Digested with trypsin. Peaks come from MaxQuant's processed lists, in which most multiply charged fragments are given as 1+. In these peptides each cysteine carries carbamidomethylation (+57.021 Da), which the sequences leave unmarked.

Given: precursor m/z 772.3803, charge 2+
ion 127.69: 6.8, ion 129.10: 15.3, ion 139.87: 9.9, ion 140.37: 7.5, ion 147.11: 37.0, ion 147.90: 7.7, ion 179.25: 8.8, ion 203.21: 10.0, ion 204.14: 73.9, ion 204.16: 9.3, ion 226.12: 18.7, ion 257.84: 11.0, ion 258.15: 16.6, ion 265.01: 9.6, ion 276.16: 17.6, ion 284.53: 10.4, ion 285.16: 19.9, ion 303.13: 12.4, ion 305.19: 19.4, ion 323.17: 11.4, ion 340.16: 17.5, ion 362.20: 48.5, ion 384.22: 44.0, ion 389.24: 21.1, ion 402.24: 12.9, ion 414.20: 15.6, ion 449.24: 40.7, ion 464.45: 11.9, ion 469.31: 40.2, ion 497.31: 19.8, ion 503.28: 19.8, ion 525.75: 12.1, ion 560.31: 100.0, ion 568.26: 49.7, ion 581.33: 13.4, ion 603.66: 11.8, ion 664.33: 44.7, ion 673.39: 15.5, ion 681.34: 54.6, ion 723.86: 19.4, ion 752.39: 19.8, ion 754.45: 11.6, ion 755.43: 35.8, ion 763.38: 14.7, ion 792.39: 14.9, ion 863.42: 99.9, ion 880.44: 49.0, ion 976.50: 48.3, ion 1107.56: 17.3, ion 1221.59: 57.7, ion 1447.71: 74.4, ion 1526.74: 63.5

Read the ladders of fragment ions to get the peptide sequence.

Precursor at m/z 772.3803 and 2+, hence neutral mass 1542.746 Da.

Here is the y series, read from the C-terminus and starting from water plus a proton (19.018):
y1 147.11: +128.09 = K
y2 204.14: +57.03 = G
y3 305.19: +101.05 = T
y4 362.20: +57.01 = G
y5 449.24: +87.04 = S
y7 664.33: +215.09 = a gap, perhaps N + T, or Q + S
y8 792.39: +128.06 = Q
y9 863.42: +71.03 = A
y10 976.50: +113.08 = L/I
y11 1107.56: +131.06 = M
y12 1221.59: +114.03 = N
From the end of the y ladder to the whole peptide (MH+): 322.16 = a gap, left open

In the b series, reading runs from the N-terminus and begins at a proton (1.007):
b 323.17: +322.16 = a gap, left open
b 568.26: +245.09 = a gap, perhaps M + N
b 681.34: +113.08 = L/I
b 752.39: +71.05 = A
b 880.44: +128.05 = Q

Result: <322.16>NMLAQ<215.09>SGTGK, incomplete where a mass is shown. Mass does not tell L from I, so L stands for either.

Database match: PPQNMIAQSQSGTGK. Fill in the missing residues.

322.16: PPQ, 322.164 by calculation
215.09: SQ, 215.091 by calculation
The whole peptide comes to 1542.746 Da, against 1542.746 measured.

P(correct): 0.99
Explained peaks:
129.10 y1-H2O
147.11 y1
204.14 y2
226.12 internal-PQ
303.13 internal-SQS
305.19 y3
323.17 b3
340.16 internal-PQN
362.20 y4
449.24 y5
568.26 b5
664.33 y7
681.34 b6
723.86 y14²⁺
752.39 b7
763.38 precursor-H2O²⁺
792.39 y8
863.42 y9
880.44 b8
976.50 y10
1107.56 y11
1221.59 y12